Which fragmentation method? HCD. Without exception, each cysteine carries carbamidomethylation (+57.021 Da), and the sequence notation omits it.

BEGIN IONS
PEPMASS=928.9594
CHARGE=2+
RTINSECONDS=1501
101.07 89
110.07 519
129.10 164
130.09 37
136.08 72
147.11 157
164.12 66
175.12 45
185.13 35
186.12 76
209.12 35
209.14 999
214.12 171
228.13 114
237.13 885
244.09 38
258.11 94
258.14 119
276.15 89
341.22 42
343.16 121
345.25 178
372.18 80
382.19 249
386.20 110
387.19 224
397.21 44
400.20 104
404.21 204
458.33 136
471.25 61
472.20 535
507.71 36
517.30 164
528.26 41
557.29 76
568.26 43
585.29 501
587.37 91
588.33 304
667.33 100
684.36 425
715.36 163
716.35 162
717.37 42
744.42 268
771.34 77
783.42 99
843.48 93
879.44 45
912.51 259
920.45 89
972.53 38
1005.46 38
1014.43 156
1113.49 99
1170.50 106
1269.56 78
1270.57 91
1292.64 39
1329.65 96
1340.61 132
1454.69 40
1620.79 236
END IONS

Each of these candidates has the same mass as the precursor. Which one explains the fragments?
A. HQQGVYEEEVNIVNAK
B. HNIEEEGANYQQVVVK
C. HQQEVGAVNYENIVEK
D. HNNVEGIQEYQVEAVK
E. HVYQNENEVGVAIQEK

Best fit: E
For the b and y ions, the match counts are 1 for A, 2 for B, 2 for C, 1 for D and 20 for E.

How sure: 0.99
Explained peaks:
  147.11 y1
  276.15 y2
  404.21 y3
  517.30 y4
  588.33 y5
  744.42 y7
  843.48 y8
  972.53 y9
  1329.65 y12
  1620.79 y14
  237.13 b2
  400.20 b3
  528.26 b4
  771.34 b6
  1014.43 b8
  507.71 b8²⁺
  1113.49 b9
  1170.50 b10
  1269.56 b11
  1340.61 b12
  129.10 y1-H2O
  130.09 y1-NH3
  258.14 y2-H2O
  386.20 y3-H2O
  387.19 y3-NH3
  382.19 b3-H2O
  209.14 a2
  920.45 prec-NH3²⁺
  185.13 int AI
  228.13 int GVA
  244.09 int NE
  258.11 int QE
  341.22 int GVAI
  343.16 int NEV
  472.20 int ENEV
  101.07 immonium Q
  110.07 immonium H
  136.08 immonium Y
  1270.57 b11 isotope